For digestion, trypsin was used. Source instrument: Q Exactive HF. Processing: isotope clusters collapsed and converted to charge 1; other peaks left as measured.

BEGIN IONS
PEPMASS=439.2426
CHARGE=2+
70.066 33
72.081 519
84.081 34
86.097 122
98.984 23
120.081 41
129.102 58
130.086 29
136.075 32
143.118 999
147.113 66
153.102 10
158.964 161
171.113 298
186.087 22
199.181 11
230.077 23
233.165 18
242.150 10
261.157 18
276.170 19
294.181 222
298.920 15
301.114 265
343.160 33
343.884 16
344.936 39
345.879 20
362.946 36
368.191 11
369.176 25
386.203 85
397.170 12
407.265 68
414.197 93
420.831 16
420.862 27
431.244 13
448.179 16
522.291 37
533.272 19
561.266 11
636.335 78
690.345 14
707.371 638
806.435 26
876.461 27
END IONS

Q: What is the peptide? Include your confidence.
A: AVANDIFK, almost certain, 99%

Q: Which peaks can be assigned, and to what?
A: imm(V) = 72.081, imm(K-NH3) = 84.081, imm(L/I) = 86.097, imm(F) = 120.081, y(1)-H2O = 129.102, y(1)-NH3 = 130.086, a(2) = 143.118, y(1) = 147.113, b(2)-H2O = 153.102, b(2) = 171.113, int. AN = 186.087, int. ND = 230.077, b(3) = 242.150, y(2)-H2O = 276.170, y(2) = 294.181, int. AND = 301.114, int. NDI = 343.160, y(3) = 407.265, int. ANDI = 414.197, y(4) = 522.291, y(5) = 636.335, y(6)-NH3 = 690.345, y(6) = 707.371, y(7) = 806.435

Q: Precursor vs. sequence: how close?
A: With a calculated m/z of 439.2425, the error comes to +0.1 ppm.

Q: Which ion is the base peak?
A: It is a(2) at m/z 143.118: the first 2 residues (AV), charge 1+, minus CO.

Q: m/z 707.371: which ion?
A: m/z 707.371 is identified as y(6), representing the last 6 residues (ANDIFK), charge 1+.